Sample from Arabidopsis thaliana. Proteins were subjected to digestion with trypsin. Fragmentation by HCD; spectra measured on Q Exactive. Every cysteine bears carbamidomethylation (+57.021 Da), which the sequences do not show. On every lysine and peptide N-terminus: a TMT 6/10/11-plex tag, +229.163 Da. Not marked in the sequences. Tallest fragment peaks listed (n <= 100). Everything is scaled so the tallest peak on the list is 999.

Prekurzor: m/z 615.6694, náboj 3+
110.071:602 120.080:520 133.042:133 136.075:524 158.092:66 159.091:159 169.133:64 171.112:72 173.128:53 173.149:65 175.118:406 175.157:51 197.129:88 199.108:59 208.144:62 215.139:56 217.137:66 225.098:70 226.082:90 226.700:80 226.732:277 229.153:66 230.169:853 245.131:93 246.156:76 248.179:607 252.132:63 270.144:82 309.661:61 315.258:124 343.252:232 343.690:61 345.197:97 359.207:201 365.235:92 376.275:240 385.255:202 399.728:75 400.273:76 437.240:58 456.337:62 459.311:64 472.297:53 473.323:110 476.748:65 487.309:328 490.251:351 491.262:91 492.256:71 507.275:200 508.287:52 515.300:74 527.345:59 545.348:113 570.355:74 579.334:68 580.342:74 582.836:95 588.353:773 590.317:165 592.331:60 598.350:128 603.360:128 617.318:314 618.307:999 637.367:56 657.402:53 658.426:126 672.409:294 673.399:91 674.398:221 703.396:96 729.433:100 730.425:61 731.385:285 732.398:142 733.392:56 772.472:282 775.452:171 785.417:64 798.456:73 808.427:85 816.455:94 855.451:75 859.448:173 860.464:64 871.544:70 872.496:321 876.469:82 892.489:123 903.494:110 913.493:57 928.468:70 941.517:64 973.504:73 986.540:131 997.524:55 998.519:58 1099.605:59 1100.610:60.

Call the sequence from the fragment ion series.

A neutral mass of 1843.986 Da follows from the precursor at m/z 615.6694 with charge 3+.

Stepping through the y ions from the C-terminus, beginning from water plus a proton (19.018):
y1 175.118: +156.100 = R
y2 246.156: +71.038 = A
y? 603.360: +357.204 = an open gap
y? 674.398: +71.038 = A
y? 775.452: +101.054 = T
y? 872.496: +97.044 = P
y? 986.540: +114.044 = N
Step from the last y ion to MH+: 858.45 = an open gap

From the N-terminus, the b series, with one proton (1.007) as its origin:
b1 359.207: +358.200 = E with the terminal +229.16
b2 490.251: +131.044 = M
b3 618.307: +128.056 = Q
b4 731.385: +113.078 = L/I
b5 859.448: +128.063 = Q
b6 973.504: +114.056 = N

Together the steps give EMQLQNPTA(357.204 Da)AR, with each open stretch written as its mass. Each L may be isoleucine.

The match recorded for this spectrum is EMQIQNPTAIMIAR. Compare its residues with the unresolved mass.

357.204: IMI, 357.209 by calculation
Peptide mass: 1843.985 Da (calculated).

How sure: 99%
Peak identities: 158.09 [y1-NH3], 175.12 [y1], 230.17 [whole tag], 246.16 [y2], 252.13 [internal PTA-H2O], 270.14 [internal PTA], 359.21 [b1], 490.25 [b2], 491.26 [b2+i], 590.32 [a3], 603.36 [y5], 618.31 [b3], 674.40 [y6], 703.40 [a4], 731.39 [b4], 732.40 [b4+i], 733.39 [b4+2i], 775.45 [y7], 859.45 [b5], 860.46 [b5+i], 872.50 [y8], 973.50 [b6], 986.54 [y9]